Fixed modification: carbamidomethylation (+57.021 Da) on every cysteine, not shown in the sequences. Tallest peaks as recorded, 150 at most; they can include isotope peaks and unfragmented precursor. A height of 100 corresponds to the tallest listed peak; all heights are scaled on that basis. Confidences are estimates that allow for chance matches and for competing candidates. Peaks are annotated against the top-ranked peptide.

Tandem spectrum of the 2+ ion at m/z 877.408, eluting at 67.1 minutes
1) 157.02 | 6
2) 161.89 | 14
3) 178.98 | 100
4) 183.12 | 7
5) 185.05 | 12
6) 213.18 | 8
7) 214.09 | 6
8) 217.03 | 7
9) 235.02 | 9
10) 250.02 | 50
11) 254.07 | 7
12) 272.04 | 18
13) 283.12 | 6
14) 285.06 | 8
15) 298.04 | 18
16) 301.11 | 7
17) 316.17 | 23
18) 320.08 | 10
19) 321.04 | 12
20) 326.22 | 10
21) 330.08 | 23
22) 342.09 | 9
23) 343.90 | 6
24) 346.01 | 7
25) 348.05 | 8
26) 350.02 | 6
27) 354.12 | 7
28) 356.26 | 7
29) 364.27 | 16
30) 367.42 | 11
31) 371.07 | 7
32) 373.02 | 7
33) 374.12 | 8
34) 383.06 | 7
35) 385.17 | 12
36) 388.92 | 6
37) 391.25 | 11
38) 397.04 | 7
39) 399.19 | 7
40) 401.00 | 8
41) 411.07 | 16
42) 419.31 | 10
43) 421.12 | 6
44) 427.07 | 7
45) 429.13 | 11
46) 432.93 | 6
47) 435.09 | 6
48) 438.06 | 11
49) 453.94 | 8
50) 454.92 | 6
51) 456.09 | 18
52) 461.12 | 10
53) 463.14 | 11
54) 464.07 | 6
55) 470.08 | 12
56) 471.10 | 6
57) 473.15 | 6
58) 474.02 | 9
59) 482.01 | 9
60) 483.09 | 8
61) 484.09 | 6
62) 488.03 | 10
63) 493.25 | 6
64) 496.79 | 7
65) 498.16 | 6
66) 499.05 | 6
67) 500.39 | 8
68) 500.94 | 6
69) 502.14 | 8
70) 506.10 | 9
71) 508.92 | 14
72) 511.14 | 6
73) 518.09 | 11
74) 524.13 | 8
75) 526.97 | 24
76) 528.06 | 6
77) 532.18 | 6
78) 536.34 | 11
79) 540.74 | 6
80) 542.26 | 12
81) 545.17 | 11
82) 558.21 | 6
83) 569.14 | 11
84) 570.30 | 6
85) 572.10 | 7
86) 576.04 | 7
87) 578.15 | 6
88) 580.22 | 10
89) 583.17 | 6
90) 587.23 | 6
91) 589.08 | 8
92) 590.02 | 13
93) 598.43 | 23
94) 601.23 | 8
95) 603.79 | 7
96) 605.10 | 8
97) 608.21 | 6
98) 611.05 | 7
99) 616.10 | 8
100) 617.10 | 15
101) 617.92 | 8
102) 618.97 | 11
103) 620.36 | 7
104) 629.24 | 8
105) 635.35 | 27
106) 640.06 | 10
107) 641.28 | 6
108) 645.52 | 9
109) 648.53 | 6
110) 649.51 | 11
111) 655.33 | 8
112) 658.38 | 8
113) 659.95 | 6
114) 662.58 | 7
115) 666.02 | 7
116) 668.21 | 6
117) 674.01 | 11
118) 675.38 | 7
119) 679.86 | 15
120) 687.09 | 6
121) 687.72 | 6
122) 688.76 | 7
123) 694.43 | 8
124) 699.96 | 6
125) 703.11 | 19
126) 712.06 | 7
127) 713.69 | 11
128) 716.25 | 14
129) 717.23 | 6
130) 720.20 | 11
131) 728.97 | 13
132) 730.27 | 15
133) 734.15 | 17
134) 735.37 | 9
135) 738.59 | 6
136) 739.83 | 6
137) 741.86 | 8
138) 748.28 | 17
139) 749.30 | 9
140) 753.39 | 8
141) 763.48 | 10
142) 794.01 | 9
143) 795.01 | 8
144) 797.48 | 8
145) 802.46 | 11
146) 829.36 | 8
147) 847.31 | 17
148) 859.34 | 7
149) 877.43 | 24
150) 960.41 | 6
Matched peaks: [(157.02, "b2"), (178.98, "y1"), (250.02, "y2"), (254.07, "b3-H2O"), (272.04, "b3"), (321.04, "y3"), (374.12, "y4-H2O"), (461.12, "y5-H2O"), (506.10, "b5"), (518.09, "y6-H2O"), (617.10, "b6-H2O"), (617.92, "b6-H2O isotope"), (716.25, "b7-H2O"), (717.23, "b7-H2O isotope"), (734.15, "b7"), (829.36, "b8-H2O"), (847.31, "b8"), (960.41, "b9")]
Assignment: VGDFSEVLIGGGSGSAAAC, probability 0.99
PTMs: only the fixed ones | Monoisotopic mass: 1752.7989 Da | Bonds covered: 9 of 18 | Specificity: one end was not made by the enzyme | Stretches of unproven order: V1-G2, F4-S5, E6-V7, G10-A16

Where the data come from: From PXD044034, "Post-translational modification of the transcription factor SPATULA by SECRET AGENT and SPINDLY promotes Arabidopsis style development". The sample analysed here came from Arabidopsis thaliana. Sample details: material: inflorescence. Proteolysis: trypsin. Mass spectrometer: Orbitrap Fusion. Fragmentation method: HCD. Fragments were measured at unit resolution, so match them within 0.5 m/z.